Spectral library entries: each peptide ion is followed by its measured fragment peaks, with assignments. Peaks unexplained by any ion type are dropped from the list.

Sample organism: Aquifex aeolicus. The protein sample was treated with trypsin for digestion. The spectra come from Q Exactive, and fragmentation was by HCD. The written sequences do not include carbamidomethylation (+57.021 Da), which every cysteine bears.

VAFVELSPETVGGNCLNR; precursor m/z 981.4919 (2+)
171.112 <5.7> [b(2)] / 175.118 <3.8> [y(1)] /
201.123 <5.3> [internal LS] / 219.113 <4.7> [internal AF] /
219.149 <6.5> [internal FV-28] / 227.101 <2.6> [internal PE] /
229.118 <5.9> [internal VE] / 247.143 <4.6> [internal FV] /
318.181 <26.6> [b(3)] / 342.204 <5.4> [internal VEL] /
376.187 <7.3> [internal FVE] / 389.254 <5.9> [a(4)] /
417.251 <5.5> [b(4)] / 447.223 <12.2> [internal AFVE] /
518.300 <3.2> [a(5)] / 546.295 <8.7> [b(5)] /
608.795 <6.4> [y(11)^2+] / 659.379 <5.5> [b(6)] /
676.325 <2.4> [y(5)] / 728.408 <2.8> [b(7)-18] /
733.347 <4.8> [y(6)] / 790.361 <28.4> [y(7)] /
889.440 <5.8> [y(8)] / 990.476 <9.4> [y(9)] /
1119.529 <5.9> [y(10)] / 1199.561 <3.1> [y(11)-17] /
1216.573 <100.0> [y(11)] / 1286.580 <4.6> [y(12)-17] /
1303.602 <57.5> [y(12)] / 1416.685 <22.2> [y(13)] /
1527.710 <4.6> [y(14)-18] / 1545.732 <17.3> [y(14)]
Reliability: near certain